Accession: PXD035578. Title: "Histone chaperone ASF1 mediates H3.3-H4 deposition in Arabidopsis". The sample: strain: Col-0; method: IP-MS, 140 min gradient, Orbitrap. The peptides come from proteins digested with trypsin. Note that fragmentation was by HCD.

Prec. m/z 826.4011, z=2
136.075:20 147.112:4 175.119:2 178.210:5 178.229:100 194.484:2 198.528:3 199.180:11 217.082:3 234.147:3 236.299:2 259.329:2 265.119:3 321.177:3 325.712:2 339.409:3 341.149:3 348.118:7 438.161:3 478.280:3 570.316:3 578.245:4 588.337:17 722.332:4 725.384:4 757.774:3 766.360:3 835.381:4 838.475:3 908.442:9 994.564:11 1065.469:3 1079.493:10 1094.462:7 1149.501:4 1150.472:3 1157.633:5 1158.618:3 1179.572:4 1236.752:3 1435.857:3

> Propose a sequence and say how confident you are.
DSYEYGVLHPVASSK - very strong

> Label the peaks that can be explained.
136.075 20 immonium Y
147.112 4 y1
175.119 2 ?
178.210 5 ?
178.229 100 ?
194.484 2 ?
198.528 3 ?
199.180 11 ?
217.082 3 ?
234.147 3 y2
236.299 2 ?
259.329 2 ?
265.119 3 ?
321.177 3 y3
325.712 2 ?
339.409 3 ?
341.149 3 ?
348.118 7 b3-H2O
438.161 3 ?
478.280 3 ?
570.316 3 y6-H2O
578.245 4 ?
588.337 17 y6
722.332 4 ?
725.384 4 y7
757.774 3 ?
766.360 3 ?
835.381 4 ?
838.475 3 y8
908.442 9 ?
994.564 11 y10
1065.469 3 ?
1079.493 10 ?
1094.462 7 ?
1149.501 4 ?
1150.472 3 ?
1157.633 5 y11
1158.618 3 ?
1179.572 4 ?
1236.752 3 ?
1435.857 3 ?

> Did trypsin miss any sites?
There are none.